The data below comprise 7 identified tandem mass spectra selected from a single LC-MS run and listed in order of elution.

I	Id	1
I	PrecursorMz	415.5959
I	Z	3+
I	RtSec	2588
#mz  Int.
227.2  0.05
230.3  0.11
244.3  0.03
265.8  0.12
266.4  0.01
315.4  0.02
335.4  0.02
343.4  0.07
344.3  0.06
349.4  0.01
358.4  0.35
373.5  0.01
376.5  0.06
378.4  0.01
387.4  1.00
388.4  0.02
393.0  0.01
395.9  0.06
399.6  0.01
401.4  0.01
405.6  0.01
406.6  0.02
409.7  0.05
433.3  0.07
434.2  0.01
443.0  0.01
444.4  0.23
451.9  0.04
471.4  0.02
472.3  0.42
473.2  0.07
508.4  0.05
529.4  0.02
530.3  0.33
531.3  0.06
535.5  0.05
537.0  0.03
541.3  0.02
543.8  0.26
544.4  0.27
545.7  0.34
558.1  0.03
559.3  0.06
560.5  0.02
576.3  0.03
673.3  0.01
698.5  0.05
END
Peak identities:
376.5,y(1) +K(tmt)
433.3,y(2) +G
530.3,y(3) +P
265.8,y(3)²⁺
387.4,y(5)²⁺ +SR
451.9,y(6)²⁺ +E
343.4,b(1) +(tmt)-I
472.3,b(2) +E
559.3,b(3) +S
315.4,a(1)
444.4,a(2)
358.4,b(4)²⁺ or y(1)-H2O
434.2,y(2) isotope
473.2,b(2) isotope
560.5,b(3) isotope
Putative IDs:
1. (tmt)-IESRPGK(tmt) - 0.99
Modifications: a TMT 6/10/11-plex tag on the N-terminus and a TMT 6/10/11-plex tag on K7
Formula: C49[13C]8H99N13[15N]2O15
Explained intensity: 62%
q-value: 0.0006

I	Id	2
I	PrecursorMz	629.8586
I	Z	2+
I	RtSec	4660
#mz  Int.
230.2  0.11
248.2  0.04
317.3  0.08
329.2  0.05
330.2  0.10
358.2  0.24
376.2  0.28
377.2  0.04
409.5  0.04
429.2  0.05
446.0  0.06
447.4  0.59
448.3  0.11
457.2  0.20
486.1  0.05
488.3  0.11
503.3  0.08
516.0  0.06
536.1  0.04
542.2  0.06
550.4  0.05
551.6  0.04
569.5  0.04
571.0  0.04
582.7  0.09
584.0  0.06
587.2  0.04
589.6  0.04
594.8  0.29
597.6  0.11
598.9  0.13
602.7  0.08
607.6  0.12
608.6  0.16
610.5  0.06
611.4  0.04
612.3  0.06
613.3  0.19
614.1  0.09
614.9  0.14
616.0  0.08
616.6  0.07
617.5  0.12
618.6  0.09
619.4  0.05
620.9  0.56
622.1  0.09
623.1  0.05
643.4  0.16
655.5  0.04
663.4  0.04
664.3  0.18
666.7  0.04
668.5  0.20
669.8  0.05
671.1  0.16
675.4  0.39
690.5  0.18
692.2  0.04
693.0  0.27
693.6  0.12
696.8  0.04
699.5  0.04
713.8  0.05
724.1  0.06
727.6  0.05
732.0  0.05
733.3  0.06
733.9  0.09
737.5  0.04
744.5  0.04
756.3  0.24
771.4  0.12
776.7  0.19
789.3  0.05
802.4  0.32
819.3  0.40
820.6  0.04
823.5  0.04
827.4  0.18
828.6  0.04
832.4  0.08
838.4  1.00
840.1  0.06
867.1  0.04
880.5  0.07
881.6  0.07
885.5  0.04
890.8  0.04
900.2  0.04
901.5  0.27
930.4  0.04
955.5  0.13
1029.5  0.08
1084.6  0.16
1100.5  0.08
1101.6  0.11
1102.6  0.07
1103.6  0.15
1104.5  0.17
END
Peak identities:
503.3,y(4)
802.4,y(6) +WL
901.5,y(7) +V
358.2,b(1) +(tmt)-Q
457.2,b(2) +V
643.4,b(3) +W
756.3,b(4) +L
827.4,b(5) +A
955.5,b(6) +Q
1084.6,b(7) +E
486.1,y(4)-NH3
330.2,a(1)
429.2,a(2)
620.9,p-H2O²⁺
Putative IDs:
1. (tmt)-QVWLAQER - 0.99
Modifications: a TMT 6/10/11-plex tag on the N-terminus
Formula: C54[13C]4H92N15[15N]O15
Explained intensity: 23%
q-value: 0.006

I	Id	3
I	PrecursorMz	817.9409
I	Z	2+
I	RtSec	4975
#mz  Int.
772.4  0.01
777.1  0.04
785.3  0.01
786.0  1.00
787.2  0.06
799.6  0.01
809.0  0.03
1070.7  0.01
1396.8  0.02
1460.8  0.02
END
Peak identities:
1070.7,y(10)
1460.8,b(12)
809.0,p-H2O²⁺
Putative IDs:
1. (tmt)-SM(ox)TNLAGQIAIDR - 0.90
Modifications: a TMT 6/10/11-plex tag on the N-terminus and oxidation on M2
Formula: C65[13C]4H120N19[15N]O23S
Explained intensity: 5%
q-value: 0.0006

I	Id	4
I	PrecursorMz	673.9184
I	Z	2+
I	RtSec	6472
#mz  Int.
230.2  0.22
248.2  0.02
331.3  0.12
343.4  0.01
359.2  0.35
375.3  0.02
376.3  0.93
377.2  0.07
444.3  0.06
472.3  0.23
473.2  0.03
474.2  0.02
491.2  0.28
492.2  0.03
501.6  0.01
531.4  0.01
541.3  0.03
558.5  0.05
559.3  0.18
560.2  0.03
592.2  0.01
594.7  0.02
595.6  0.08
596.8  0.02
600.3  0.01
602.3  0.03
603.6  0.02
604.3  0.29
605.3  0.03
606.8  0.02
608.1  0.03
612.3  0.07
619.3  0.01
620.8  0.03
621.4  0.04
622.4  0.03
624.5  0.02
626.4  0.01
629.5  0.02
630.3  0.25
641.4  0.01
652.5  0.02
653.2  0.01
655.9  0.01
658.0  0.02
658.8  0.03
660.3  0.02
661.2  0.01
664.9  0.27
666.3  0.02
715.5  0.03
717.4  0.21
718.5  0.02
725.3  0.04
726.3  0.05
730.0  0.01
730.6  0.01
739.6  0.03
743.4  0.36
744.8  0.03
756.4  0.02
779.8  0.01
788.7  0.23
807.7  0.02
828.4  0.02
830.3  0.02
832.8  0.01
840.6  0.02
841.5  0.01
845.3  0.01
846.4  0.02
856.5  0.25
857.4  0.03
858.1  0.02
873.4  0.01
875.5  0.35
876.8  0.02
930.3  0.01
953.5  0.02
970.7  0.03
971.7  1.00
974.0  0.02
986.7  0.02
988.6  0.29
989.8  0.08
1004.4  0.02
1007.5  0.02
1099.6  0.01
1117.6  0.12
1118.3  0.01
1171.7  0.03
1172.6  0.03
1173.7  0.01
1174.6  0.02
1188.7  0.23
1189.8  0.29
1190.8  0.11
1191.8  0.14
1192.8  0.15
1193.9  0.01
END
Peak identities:
376.3,y(1) +K(tmt)
491.2,y(2) +D
604.3,y(3) +I
717.4,y(4) +L
875.5,y(6) +SA
988.6,y(7) +L
472.3,b(2) +(tmt)-EL
559.3,b(3) +S
630.3,b(4) +A
743.4,b(5) +L
856.5,b(6) +I
971.7,b(7) +D
970.7,y(7)-H2O
541.3,b(3)-H2O
612.3,b(4)-H2O
953.5,b(7)-H2O
331.3,a(1)
444.3,a(2)
602.3,a(4)
715.5,a(5)
359.2,b(1) or y(4)²⁺
664.9,p-H2O²⁺
377.2,y(1) isotope
492.2,y(2) isotope
560.2,b(3) isotope
605.3,y(3) isotope
718.5,y(4) isotope
989.8,y(7) isotope
Putative IDs:
1. (tmt)-ELSALIDK(tmt) - 0.99
Modifications: a TMT 6/10/11-plex tag on the N-terminus and a TMT 6/10/11-plex tag on K8
Formula: C55[13C]8H109N11[15N]2O18
Explained intensity: 68%
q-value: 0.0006

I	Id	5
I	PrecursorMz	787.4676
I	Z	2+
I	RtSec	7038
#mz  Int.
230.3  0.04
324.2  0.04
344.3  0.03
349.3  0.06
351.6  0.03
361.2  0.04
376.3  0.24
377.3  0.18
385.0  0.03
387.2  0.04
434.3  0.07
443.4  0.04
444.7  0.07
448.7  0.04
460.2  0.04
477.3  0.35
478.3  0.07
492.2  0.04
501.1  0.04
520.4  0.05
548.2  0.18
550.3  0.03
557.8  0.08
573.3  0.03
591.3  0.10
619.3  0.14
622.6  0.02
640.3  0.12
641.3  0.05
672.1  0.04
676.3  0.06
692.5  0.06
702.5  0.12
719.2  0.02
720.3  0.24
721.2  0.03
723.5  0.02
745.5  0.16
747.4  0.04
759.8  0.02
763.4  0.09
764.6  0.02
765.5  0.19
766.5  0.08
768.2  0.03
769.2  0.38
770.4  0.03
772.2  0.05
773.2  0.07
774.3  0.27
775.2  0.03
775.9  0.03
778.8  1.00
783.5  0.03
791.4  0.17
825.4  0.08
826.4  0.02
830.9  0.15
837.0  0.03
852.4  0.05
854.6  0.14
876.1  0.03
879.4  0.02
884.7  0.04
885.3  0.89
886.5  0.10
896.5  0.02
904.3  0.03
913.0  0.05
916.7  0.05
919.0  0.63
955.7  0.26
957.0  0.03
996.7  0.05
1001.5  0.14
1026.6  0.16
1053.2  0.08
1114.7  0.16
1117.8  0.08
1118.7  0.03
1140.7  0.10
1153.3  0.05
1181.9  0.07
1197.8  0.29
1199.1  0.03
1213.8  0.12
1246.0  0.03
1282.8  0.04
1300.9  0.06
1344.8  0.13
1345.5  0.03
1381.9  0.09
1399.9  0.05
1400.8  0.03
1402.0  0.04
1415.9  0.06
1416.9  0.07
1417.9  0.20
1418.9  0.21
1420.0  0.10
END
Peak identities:
361.2,y(3) +SVR
460.2,y(4) +V
783.5,y(7) +PLL
854.6,y(8) +A
955.7,y(9) +T
1026.6,y(10) +A
1140.7,y(11) +N
1197.8,y(12) +G
434.3,b(2) +(tmt)-FG
548.2,b(3) +N
619.3,b(4) +A
720.3,b(5) +T
791.4,b(6) +A
1001.5,b(8) +PL
1114.7,b(9) +L
1213.8,b(10) +V
1300.9,b(11) +S
1399.9,b(12) +V
443.4,y(4)-NH3
765.5,y(7)-H2O
702.5,b(5)-H2O
1282.8,b(11)-H2O
1381.9,b(12)-H2O
349.3,a(1)
520.4,a(3)
591.3,a(4)
692.5,a(5)
763.4,a(6)
778.8,p-H2O²⁺
721.2,b(5) isotope
1400.8,b(12) isotope
Putative IDs:
1. (tmt)-FGNATAPLLVSVR - 0.99
Modifications: a TMT 6/10/11-plex tag on the N-terminus
Formula: C69[13C]4H121N18[15N]O19
Explained intensity: 40%
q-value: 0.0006

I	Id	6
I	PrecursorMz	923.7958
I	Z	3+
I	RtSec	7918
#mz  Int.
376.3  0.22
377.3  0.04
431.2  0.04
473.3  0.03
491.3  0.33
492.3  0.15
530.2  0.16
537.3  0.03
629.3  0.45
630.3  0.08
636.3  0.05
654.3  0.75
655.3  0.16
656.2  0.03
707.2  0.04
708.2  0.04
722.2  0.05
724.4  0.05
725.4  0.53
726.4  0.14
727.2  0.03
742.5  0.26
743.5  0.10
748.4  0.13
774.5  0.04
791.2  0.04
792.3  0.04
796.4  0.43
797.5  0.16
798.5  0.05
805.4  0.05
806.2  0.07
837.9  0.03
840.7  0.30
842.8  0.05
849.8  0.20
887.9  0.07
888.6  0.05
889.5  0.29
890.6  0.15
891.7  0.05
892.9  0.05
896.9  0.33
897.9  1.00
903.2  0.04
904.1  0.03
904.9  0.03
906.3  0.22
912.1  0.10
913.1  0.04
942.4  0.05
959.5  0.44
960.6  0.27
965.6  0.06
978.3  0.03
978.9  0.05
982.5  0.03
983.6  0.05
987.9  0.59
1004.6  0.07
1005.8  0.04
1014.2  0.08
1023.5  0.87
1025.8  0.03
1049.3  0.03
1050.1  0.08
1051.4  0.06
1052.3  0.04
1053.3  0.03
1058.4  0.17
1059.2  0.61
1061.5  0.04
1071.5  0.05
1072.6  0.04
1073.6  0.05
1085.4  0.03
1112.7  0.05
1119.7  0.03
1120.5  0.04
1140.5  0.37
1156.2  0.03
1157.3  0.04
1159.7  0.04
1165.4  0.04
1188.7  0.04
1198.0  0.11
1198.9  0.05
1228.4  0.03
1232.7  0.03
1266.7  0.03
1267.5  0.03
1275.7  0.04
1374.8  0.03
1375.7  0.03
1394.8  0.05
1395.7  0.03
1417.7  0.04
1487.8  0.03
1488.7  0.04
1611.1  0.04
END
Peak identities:
376.3,y(1) +K(tmt)
491.3,y(2) +D
654.3,y(3) +Y
725.4,y(4) +A
796.4,y(5) +A
959.5,y(6) +Y
1159.7,y(8) +SL
1375.7,y(10) +TD
1120.5,y(17)²⁺
431.2,b(2) +(tmt)-NS
530.2,b(3) +V
629.3,b(4) +V
742.5,b(5) +L
889.5,b(6) +F
1004.6,b(7) +D
1119.7,b(8) +D
1266.7,b(9) +M(ox)
748.4,b(11)²⁺ +QT
849.8,b(13)²⁺ +DS
906.3,b(14)²⁺ +L
987.9,b(15)²⁺ +Y
1023.5,b(16)²⁺ +A
1058.4,b(17)²⁺ +A
1140.5,b(18)²⁺ +Y
1198.0,b(19)²⁺ +D
473.3,y(2)-H2O
942.4,y(6)-NH3
840.7,b(13)-H2O²⁺
896.9,b(14)-H2O²⁺
1014.2,b(16)-H2O²⁺ or y(15)²⁺
377.3,y(1) isotope
492.3,y(2) isotope
630.3,b(4) isotope
655.3,y(3) isotope
726.4,y(4) isotope
743.5,b(5) isotope
797.5,y(5) isotope
890.6,b(6) isotope
960.6,y(6) isotope
Putative IDs:
1. (tmt)-NSVVLFDDM(ox)QTDSLYAAYDK(tmt) - 0.99
Modifications: a TMT 6/10/11-plex tag on the N-terminus, oxidation on M9 and a TMT 6/10/11-plex tag on K20
Formula: C117[13C]8H191N25[15N]2O41S
Explained intensity: 68%
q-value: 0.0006

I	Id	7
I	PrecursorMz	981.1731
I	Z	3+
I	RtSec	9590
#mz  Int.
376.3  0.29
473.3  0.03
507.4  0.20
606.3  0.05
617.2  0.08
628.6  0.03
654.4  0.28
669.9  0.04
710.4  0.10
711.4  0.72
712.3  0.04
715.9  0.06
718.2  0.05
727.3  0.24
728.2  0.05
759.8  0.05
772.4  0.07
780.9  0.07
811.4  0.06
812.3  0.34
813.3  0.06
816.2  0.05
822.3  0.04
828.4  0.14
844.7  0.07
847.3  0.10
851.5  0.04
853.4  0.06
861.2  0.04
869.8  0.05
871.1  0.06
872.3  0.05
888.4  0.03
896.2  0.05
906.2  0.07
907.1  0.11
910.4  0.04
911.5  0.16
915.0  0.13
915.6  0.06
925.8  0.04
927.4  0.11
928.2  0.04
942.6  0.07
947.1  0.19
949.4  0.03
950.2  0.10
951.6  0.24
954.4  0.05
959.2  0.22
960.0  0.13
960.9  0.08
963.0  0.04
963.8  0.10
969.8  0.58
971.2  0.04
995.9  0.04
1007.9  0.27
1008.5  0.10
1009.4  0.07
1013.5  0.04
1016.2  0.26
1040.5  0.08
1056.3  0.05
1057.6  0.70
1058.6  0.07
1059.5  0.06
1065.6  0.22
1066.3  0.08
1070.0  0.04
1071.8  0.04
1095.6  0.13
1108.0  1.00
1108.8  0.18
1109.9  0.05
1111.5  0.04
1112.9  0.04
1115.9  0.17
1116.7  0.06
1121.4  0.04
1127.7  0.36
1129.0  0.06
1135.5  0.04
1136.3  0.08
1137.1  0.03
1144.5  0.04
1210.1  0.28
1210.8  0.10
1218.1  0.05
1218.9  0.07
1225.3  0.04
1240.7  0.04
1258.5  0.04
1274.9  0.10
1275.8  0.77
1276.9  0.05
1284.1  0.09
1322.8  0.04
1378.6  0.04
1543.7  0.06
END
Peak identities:
376.3,y(1) +K(tmt)
727.3,y(4) +GFM(ox)
828.4,y(5) +T
927.4,y(6) +V
1111.5,y(8) +AL
617.2,b(4)
872.3,b(7) +PSA
1258.5,b(11)
1543.7,b(14) +DGL
951.6,b(18)²⁺
1007.9,b(19)²⁺ +L
1057.6,b(20)²⁺ +V
1108.0,b(21)²⁺ +T
1210.1,b(23)²⁺ +GF
710.4,y(4)-NH3
910.4,y(6)-NH3
907.1,b(17)-H2O²⁺
1127.7,b(22)-H2O²⁺
728.2,y(4) isotope
Putative IDs:
1. (tmt)-GAMQPSADASLDGLESAALVTGFM(ox)K(tmt) - 0.99
Modifications: a TMT 6/10/11-plex tag on the N-terminus, oxidation on M24 and a TMT 6/10/11-plex tag on K25
Formula: C121[13C]8H211N29[15N]2O42S2
Explained intensity: 33%
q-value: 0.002

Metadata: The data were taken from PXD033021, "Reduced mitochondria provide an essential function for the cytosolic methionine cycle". Species: Paratrimastix pyriformis. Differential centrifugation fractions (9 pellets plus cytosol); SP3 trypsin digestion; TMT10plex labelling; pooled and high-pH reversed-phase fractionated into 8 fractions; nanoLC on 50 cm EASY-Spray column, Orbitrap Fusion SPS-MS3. Digestion of the proteins employed trypsin. The fragmentation method was CID, and the measurements were made on Orbitrap Fusion. MS2 resolution: low (0.5 m/z tolerance).